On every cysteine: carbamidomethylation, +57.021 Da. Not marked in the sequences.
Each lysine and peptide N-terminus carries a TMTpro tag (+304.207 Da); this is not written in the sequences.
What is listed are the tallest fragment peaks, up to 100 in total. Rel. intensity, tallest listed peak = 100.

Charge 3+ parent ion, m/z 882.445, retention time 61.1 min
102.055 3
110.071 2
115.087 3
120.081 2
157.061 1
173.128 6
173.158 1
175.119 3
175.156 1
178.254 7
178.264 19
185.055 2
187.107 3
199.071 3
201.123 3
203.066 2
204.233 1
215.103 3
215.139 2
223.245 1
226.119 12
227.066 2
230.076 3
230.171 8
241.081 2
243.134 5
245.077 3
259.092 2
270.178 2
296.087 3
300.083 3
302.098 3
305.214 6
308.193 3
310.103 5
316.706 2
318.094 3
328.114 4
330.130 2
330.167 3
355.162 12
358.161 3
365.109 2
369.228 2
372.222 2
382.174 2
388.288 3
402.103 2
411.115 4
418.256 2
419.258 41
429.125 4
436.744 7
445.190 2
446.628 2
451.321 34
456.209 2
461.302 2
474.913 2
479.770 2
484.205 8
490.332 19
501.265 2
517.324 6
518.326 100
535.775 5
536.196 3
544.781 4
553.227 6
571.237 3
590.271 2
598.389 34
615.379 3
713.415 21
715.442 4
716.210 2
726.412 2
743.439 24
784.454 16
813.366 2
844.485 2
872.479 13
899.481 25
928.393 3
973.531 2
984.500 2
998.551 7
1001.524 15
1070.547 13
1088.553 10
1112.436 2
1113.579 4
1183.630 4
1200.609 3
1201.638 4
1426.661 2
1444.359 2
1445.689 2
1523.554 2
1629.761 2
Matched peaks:
m/z 451.321: y1 +K
m/z 598.389: y2 +F
m/z 713.415: y3 +D
m/z 784.454: y4 +A
m/z 899.481: y5 +D
m/z 998.551: y6 +V
m/z 1113.579: y7 +D
m/z 1200.609: y8 +S
m/z 419.258: b1 +N
m/z 518.326: b2 +V
m/z 615.379: b3 +P
m/z 743.439: b4 +Q
m/z 872.479: b5 +E
m/z 1001.524: b6 +E
m/z 1088.553: b7 +S
m/z 1201.638: b8 +L
m/z 1426.661: y10-H2O
m/z 726.412: b4-NH3
m/z 984.500: b6-NH3
m/z 1070.547: b7-H2O
m/z 1183.630: b8-H2O
m/z 1629.761: b12-H2O
m/z 490.332: a2
m/z 715.442: a4
m/z 844.485: a5
m/z 973.531: a6
m/z 173.128: internal SL-CO
m/z 185.055: internal DS-H2O
m/z 187.107: internal DV-CO
m/z 201.123: internal SL
m/z 203.066: internal DS
m/z 215.103: internal DV
m/z 215.139: internal LE-CO
m/z 226.119: internal PQ
m/z 227.066: internal ED-H2O
m/z 241.081: internal EE-H2O
m/z 243.134: internal LE
m/z 245.077: internal ED
m/z 259.092: internal EE
m/z 300.083: internal DSD-H2O
m/z 302.098: internal DAD
m/z 318.094: internal DSD
m/z 330.130: internal DVD
m/z 330.167: internal ESL
m/z 355.162: internal PQE
m/z 358.161: internal LED
m/z 445.190: internal SLED
m/z 484.205: internal PQEE
m/z 571.237: internal PQEES
m/z 102.055: imm E
m/z 120.081: imm F
m/z 305.214: whole tag
Match: NVPQEESLEDSDVDADFK (0.99)
Theoretical neutral mass: 2644.3001 Da
Matched intensity: 77%
Backbone bonds with an ion: 16 of 17
Protein's organism: Mus musculus
Order taken from the database: E9-D10

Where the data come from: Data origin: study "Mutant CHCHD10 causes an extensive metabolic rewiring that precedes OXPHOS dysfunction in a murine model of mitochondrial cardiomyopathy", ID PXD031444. The sample derives from Mus musculus. Recorded for this sample: material: heart. The peptides result from digestion with trypsin. Acquisition: HCD on Orbitrap Fusion Lumos.